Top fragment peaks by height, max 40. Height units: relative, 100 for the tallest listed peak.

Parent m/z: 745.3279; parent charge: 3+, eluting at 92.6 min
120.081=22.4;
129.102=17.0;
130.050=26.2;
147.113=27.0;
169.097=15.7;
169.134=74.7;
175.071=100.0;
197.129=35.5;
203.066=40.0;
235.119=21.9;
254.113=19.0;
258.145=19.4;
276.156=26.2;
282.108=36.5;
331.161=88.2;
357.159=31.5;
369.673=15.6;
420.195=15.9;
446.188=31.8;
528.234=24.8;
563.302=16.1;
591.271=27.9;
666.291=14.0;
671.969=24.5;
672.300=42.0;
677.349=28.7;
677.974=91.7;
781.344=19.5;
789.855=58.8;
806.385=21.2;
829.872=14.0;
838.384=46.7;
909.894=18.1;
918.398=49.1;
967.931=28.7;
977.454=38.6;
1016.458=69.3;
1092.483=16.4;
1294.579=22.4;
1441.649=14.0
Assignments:
  147.113 y1+
  276.156 y2+
  563.302 y5+
  677.349 y6+
  806.385 y7+
  977.454 y9+
  1092.483 y10+
  1294.579 y12+
  1441.649 y13+
  789.855 y14++
  838.384 y15++
  918.398 y16++
  967.931 y17++
  1016.458 y18++
  677.974 y18+++
  203.066 b2+
  129.102 y1-H2O+
  258.145 y2-H2O+
  781.344 y14-NH3++
  829.872 y15-NH3++
  909.894 y16-NH3++
  282.108 b3-H2O+
  175.071 a2+
  169.134 int. PV-CO
  197.129 int. PV
  235.119 int. PH
  357.159 int. PVC(+57.02)
  591.271 int. PVC(+57.02)PH
  120.081 imm. F
Rank 1: DSPVC(+57.02)PHFTTN(+0.98)GNENSSIEK - firm
Modified residues: carbamidomethylation on C5 and deamidation on N11
Chemical formula: C92H140N26O37S
Calculated monoisotopic mass: 2232.9593 Da
Explained intensity: 76%
Bonds covered: 14 of 19
Protein: Lipopolysaccharide-responsive and beige-like anchor protein (LRBA, P50851)
Location: 978-997
Species: Homo sapiens
Order not fixed by the main ion series: D1-S2, G12-N13, S16-I18

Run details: Origin (species): Homo sapiens. Conditions of this sample: material: colorectal tissue, microdissected cells (FFPE); clinical group: adenoma. Enzyme used for proteolysis: trypsin. The method of fragmentation was HCD.